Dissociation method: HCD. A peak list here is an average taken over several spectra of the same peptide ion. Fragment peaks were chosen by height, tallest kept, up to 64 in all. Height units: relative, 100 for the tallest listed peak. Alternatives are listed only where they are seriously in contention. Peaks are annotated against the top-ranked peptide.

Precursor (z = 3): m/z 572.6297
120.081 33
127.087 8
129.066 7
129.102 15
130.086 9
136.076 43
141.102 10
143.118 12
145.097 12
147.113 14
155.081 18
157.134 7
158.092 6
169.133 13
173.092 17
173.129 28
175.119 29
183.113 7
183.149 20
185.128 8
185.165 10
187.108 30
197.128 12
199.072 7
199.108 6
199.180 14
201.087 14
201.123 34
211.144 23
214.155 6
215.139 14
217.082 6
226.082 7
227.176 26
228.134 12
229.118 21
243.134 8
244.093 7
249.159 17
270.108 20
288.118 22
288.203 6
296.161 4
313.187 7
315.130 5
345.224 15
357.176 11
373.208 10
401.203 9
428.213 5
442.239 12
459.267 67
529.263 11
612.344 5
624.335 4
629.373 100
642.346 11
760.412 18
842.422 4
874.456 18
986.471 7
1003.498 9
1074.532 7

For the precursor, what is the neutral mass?
1714.867 Da, which is the difference m/z − 1.00728 multiplied by 3.

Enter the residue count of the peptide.
The peptide has 16 residues.

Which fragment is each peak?
175.119: y_1, 288.203: y_2, 345.224: y_3, 459.267: y_4, 629.373: y_6, 760.412: y_7, 874.456: y_8, 1003.498: y_9, 1074.532: y_10, 173.092: b_2, 288.118: b_3, 401.203: b_4, 529.263: b_5, 642.346: b_6, 842.422: b_8, 158.092: y_1-17, 442.239: y_4-17, 612.344: y_6-17, 986.471: y_9-17, 155.081: b_2-18, 270.108: b_3-18, 624.335: b_6-18, 145.097: a_2, 373.208: a_4, 157.134: internal LA-28, 185.128: internal LA, 199.072: internal TD-18, 201.087: internal AE, 201.123: internal DI-28, 217.082: internal TD, 226.082: internal EN-18, 228.134: internal IN, 229.118: internal DI, 244.093: internal EN, 313.187: internal QLA, 315.130: internal AEN, 357.176: internal DIQ, 428.213: internal LAEN

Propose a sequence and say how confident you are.
1. ATDIQLAENMGINGLR: 0.99